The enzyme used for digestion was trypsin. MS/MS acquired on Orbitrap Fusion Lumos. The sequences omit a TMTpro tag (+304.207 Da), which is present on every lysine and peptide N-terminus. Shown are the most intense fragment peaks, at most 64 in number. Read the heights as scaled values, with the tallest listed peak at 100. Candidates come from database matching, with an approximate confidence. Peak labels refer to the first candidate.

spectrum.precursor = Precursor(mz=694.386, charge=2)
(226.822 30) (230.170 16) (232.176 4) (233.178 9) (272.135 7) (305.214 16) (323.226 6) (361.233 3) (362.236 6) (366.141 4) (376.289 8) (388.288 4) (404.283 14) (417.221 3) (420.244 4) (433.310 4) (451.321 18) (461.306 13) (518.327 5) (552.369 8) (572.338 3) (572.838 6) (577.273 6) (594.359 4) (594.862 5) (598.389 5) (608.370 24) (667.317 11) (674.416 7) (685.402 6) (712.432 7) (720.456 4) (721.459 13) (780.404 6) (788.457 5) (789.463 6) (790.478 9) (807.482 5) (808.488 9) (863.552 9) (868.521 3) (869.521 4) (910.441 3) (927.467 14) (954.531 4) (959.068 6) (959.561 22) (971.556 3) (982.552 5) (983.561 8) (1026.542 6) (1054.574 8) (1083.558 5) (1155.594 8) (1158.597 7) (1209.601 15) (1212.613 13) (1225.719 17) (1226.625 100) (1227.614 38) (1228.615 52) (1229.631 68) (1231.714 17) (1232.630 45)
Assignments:
y3+ 417.22
y5+ 667.32
y6+ 780.40
y7+ 927.47
y8+ 1026.54
b1+ 362.24
b2+ 461.31
b3+ 608.37
b4+ 721.46
b5+ 808.49
b6+ 971.56
y2-NH3+ 272.14
y7-NH3+ 910.44
b5-H2O+ 790.48
a2+ 433.31
intact tag 305.21
Call: GVFISYQNR - confident, 99%
Modified residues: only the fixed ones; Explained intensity: 18%; Cleavages seen: 6 of 8; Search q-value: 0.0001; Neutral mass: 1386.757 Da; Order not fixed by the main ion series: Q7-R9
Further peaks fit a co-eluting peptide: VNGVNFK (2+), giving y1+ 451.32, b2+ 518.33, y2+ 598.39, b4+ 674.42, y3+ 712.43, b5+ 788.46, y5+ 868.52